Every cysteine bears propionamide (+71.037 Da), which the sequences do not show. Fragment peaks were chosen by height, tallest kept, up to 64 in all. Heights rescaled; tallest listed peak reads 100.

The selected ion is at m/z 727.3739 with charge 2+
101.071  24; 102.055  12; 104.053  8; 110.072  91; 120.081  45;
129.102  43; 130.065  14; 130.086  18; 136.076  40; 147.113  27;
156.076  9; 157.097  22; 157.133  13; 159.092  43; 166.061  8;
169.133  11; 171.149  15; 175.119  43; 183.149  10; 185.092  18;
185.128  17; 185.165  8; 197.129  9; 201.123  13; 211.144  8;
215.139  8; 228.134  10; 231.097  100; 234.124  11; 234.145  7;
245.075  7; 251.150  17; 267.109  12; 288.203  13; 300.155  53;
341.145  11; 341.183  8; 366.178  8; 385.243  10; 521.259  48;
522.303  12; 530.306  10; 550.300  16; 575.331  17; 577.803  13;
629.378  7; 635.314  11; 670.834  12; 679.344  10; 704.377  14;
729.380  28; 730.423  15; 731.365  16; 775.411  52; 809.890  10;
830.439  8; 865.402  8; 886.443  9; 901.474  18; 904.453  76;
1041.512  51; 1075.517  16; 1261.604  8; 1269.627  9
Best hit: LADLHEAETWIR
Estimated confidence: 99%
Elemental formula: C65H100N18O20
Calculated mass: 1452.7361 Da
Bonds covered: 10 of 11
Protein: Spectrin alpha chain, erythrocytic 1 (SPTA1, P02549)
Location: 905-916
Measured neutral mass: 1452.733 Da
Peak annotations: [(102.055, "imm(E)"), (110.072, "imm(H)"), (157.133, "a2"), (159.092, "imm(W)"), (175.119, "y1"), (185.128, "b2"), (231.097, "internal-ET"), (251.150, "internal-LH"), (267.109, "internal-HE"), (288.203, "y2"), (300.155, "b3"), (366.178, "internal-DLH"), (521.259, "y8++"), (522.303, "a5"), (550.300, "b5"), (575.331, "y4"), (577.803, "y9++"), (635.314, "y10++"), (670.834, "y11++"), (679.344, "b6"), (704.377, "y5"), (775.411, "y6"), (886.443, "y7-H2O"), (904.453, "y7"), (1041.512, "y8"), (1269.627, "y10")]

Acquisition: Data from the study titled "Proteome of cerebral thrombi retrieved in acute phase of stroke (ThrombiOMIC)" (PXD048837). Sample from Homo sapiens. The sample: material: cerebral thrombus; clinical group: acute ischemic stroke with large vessel occlusion; treatment: mechanical thrombectomy; extract: gel portion 130-40 kDa, in-gel tryptic digest. The digest was prepared with trypsin. Instrument: Q Exactive, HCD.